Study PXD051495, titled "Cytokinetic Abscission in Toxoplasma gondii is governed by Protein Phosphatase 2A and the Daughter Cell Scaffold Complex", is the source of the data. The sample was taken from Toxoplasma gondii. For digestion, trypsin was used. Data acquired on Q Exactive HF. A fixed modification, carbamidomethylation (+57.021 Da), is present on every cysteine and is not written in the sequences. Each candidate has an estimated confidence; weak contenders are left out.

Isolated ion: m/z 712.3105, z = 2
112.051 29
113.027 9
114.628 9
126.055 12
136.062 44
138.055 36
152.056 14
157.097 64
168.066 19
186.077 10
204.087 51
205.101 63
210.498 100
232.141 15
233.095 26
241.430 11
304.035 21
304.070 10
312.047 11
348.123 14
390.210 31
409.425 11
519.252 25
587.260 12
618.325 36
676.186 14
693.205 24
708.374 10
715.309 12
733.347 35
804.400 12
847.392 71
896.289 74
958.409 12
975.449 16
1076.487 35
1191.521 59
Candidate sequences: {"TMDTQNDVESAGR": "confident"}
PTMs: none; Precursor mass error: +1.4 ppm; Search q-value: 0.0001; Protein match: Microneme protein MIC5 (MIC5, S8GAQ8); Species: Toxoplasma gondii; Order not fixed by the main ion series: T1-M2, S10-A11, G12-R13
Fragment annotation: a2 at 205.101, y2 at 232.141, b2 at 233.095, b3 at 348.123, y4 at 390.210, y5 at 519.252, y11-H2O²⁺ at 587.260, y6 at 618.325, y7 at 733.347, y8 at 847.392, y9 at 975.449, y10 at 1076.487, y11 at 1191.521